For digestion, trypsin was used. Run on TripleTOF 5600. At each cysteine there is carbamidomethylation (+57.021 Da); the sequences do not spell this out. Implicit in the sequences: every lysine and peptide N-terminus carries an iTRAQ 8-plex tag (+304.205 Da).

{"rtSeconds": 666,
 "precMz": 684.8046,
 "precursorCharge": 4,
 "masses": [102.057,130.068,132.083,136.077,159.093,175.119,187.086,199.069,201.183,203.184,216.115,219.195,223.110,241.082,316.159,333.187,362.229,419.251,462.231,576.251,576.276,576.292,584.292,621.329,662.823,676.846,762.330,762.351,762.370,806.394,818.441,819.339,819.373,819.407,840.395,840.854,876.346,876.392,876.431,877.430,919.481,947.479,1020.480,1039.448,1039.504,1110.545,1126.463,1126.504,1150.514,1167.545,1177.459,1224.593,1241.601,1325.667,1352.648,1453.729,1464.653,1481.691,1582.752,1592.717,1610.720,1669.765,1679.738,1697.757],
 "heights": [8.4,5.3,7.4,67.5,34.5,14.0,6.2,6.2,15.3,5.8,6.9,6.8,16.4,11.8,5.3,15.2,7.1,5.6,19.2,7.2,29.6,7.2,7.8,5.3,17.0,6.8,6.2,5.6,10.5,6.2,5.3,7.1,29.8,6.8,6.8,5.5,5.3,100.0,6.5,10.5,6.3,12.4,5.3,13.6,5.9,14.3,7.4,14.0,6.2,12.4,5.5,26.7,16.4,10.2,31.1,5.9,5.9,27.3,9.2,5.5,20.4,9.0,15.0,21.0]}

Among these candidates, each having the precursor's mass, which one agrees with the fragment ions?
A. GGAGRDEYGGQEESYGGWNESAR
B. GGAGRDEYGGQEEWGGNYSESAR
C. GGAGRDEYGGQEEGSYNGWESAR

Answer: A

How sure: firm
Fragment ions: 136.077 Imm-Y; 159.093 Imm-W; 175.119 y1; 223.110 y4-NH3 2+; 316.159 y3-NH3; 333.187 y3; 362.229 b1; 419.251 b2; 462.231 y4; 576.276 y5; 584.292 b9 2+; 762.351 y6; 818.441 b6; 819.373 y7; 840.395 b14-H2O 2+; 876.392 y8; 947.479 b7; 1039.448 y9; 1110.545 b8; 1126.504 y10; 1224.593 b10; 1352.648 b11; 1464.653 b12-NH3; 1481.691 b12; 1592.717 b13-H2O; 1610.720 b13; 1669.765 a14; 1679.738 b14-H2O; 1697.757 b14